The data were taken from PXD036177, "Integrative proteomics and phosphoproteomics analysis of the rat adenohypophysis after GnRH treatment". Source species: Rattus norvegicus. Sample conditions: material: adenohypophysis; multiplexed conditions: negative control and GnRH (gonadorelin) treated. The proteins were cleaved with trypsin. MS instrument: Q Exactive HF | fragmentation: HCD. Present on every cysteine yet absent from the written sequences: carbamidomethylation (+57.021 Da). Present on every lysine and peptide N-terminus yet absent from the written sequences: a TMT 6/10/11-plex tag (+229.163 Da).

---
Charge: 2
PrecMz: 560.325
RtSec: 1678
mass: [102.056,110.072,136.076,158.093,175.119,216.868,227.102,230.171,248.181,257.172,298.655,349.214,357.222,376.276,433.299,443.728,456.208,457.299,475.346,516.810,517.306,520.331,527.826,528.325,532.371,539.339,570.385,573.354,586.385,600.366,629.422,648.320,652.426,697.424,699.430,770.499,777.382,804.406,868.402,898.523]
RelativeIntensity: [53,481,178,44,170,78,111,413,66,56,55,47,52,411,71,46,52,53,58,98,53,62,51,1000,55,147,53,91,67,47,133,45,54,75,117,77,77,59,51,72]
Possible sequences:
- NLIEVM[Oxidation]R - strong, 90%
Chemical formula: C45[13C]4H87N12[15N]O14S
Monoisotopic mass: 1118.6321 Da
Explained intensity: 39%
Cleavages seen: 4 of 6
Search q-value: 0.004
Source protein: Sorting and assembly machinery component 50 homolog (Samm50, Q6AXV4)
Protein's organism: Rattus norvegicus
Measured neutral mass: 1118.635 Da
Order not shown by the fragments: N1-L2, V5-M6
What each peak is: imm. E (102.06), y_1-NH3 (158.09), y_1 (175.12), cleaved tag (230.17), y_3-CH4SO (357.22), b_2 (457.30), precursor-CH4SO++ (528.33), b_3 (570.39), b_4 (699.43)